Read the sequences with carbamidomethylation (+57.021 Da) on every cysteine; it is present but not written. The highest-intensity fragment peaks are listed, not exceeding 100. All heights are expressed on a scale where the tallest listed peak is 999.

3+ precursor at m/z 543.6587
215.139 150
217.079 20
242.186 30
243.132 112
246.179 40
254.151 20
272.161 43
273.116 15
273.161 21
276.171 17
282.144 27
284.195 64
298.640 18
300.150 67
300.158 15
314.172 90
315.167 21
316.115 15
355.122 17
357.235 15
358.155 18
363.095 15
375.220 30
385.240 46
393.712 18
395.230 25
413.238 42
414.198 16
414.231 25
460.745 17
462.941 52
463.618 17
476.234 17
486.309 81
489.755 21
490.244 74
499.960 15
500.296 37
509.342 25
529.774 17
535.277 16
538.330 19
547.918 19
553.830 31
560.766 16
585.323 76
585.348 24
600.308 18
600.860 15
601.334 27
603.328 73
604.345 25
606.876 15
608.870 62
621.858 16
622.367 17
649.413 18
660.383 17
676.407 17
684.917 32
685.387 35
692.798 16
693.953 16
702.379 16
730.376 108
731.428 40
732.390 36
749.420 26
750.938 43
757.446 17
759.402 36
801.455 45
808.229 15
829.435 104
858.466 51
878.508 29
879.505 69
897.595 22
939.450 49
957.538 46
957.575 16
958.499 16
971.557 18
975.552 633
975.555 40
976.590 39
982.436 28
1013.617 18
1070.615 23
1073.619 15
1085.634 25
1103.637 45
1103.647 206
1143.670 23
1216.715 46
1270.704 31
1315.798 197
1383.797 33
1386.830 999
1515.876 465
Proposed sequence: IEAVIKPFKLDEVK
Confidence in the match: 99%
Formula: C77H129N17O21 | Calculated monoisotopic mass: 1627.9549 Da | Intensity explained: 67% | Protein: Nitrogen regulatory protein P-II (glnB, A0A0H3C8U4) | Protein positions: 4-17 | Species: Caulobacter vibrioides | Measured neutral mass: 1627.954 Da
Interpreted peaks: a2+ at 215.139, int(IK) at 242.186, b2+ at 243.132, y2+ at 246.179, int(FK) at 276.171, int(AVI) at 284.195, b3+ at 314.172, y3+ at 375.220, b4-H2O+ at 395.230, b4+ at 413.238, int(IKPF) at 486.309, y4+ at 490.244, y5-H2O+ at 585.323, int(PFKLD) at 601.334, y5+ at 603.328, y10++ at 608.870, y12-H2O++ at 684.917, int(PFKLDE) at 730.376, y6+ at 731.428, y7+ at 878.508, y8-H2O+ at 957.538, y8+ at 975.552, y9-H2O+ at 1085.634, y9+ at 1103.647, y10+ at 1216.715, y11+ at 1315.798, b12+ at 1383.797, y12+ at 1386.830, y13+ at 1515.876

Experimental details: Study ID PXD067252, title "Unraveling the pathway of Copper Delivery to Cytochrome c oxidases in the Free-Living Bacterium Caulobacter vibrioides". organism=Caulobacter vibrioides NA1000. Experimental condition: strain: NA1000; material: whole cells. Enzyme: trypsin. Source instrument: timsTOF Pro.